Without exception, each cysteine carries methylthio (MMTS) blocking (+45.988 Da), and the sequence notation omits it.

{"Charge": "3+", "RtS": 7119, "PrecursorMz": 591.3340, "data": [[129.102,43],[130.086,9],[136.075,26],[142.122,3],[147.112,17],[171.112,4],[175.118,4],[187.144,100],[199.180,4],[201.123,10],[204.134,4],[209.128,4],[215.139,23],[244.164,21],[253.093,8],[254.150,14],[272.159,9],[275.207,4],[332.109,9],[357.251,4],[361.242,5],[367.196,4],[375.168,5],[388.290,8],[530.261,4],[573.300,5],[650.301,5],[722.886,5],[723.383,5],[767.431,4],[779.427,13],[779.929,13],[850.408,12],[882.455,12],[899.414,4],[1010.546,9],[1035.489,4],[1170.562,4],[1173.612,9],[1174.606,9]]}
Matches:
1. TILSAIYKDTYDIKK (secure)
Mods: none
Mass error: +1.9 ppm
Share of listed intensity explained: 75%
Bonds covered: 9 of 14
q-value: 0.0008
Protein's organism: Saccharomyces cerevisiae
Order taken from the database: T1-I2, S4-I6, T10-D12
Annotation: 147.11 (y1) | 275.21 (y2) | 388.29 (y3) | 767.43 (y6) | 882.46 (y7) | 1010.55 (y8) | 1173.61 (y9) | 722.89 (y12++) | 779.43 (y13++) | 215.14 (b2) | 129.10 (y1-H2O) | 130.09 (y1-NH3) | 187.14 (a2) | 201.12 (internal LS) | 254.15 (internal LSA-H2O) | 272.16 (internal LSA) | 136.08 (immonium Y) | 723.38 (y12++ M+1) | 779.93 (y13++ M+1) | 1174.61 (y9 M+1)

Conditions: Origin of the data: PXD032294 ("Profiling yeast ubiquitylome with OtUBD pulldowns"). The biological source of the sample is Saccharomyces cerevisiae. Yeast grown in YPD to mid-log phase and lysed by cryogrinding with NEM. Lysate was native or urea-denatured, then pulled down with OtUBD or control resin and eluted with glycine pH 2.5. Proteins were MMTS-alkylated, trypsin-digested and analysed by LC-MS/MS on a Q Exactive. The sample: material: whole cell lysate, affinity pulldown eluate; medium: YPD; time: mid-exponential phase. Proteins were subjected to digestion with trypsin. MS/MS acquired on Q Exactive.